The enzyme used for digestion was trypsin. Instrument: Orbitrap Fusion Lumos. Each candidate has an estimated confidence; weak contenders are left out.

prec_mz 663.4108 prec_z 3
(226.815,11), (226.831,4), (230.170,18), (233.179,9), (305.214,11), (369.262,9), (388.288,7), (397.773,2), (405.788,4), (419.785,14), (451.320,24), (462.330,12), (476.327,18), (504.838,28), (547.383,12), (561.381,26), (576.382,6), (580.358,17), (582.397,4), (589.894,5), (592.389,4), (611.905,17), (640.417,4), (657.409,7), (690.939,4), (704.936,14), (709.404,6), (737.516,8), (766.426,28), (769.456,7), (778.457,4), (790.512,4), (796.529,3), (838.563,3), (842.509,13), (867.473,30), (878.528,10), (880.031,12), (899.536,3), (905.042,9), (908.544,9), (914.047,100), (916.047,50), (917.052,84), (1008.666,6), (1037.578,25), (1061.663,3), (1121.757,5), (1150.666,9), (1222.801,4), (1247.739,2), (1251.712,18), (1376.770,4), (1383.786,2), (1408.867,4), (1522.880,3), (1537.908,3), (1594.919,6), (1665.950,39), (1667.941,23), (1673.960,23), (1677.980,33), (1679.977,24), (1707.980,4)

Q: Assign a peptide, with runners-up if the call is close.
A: [+304.2071]-K[+304.2071]TLGLTGEEK[+304.2071], high

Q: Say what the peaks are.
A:
mz,ion
451.320,y1 +K[+304.2071]
580.358,y2 +E
709.404,y3 +E
766.426,y4 +G
867.473,y5 +T
1037.578,y7 +GL
1150.666,y8 +L
1251.712,y9 +T
737.516,b1 +[+304.2071]-K[+304.2071]
369.262,b1(2+)
838.563,b2 +T
419.785,b2(2+)
476.327,b3(2+) +L
1008.666,b4 +G
504.838,b4(2+)
1121.757,b5 +L
561.381,b5(2+)
1222.801,b6 +T
611.905,b6(2+)
640.417,b7(2+) +G
1408.867,b8 +E
704.936,b8(2+)
1537.908,b9 +E
769.456,b9(2+)
657.409,precursor-18(3+)
305.214,intact tag

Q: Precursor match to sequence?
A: The calculated value is m/z 663.4118, and the resulting error is -1.5 ppm.

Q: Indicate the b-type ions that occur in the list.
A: b1, b2, b3, b4, b5, b6, b7, b8 and b9.

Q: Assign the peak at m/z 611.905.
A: At m/z 611.905 the ion is b6(2+), which denotes the first 6 residues (KTLGLT), charge 2+.

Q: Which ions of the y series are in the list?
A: y1, y2, y3, y4, y5, y7, y8 and y9.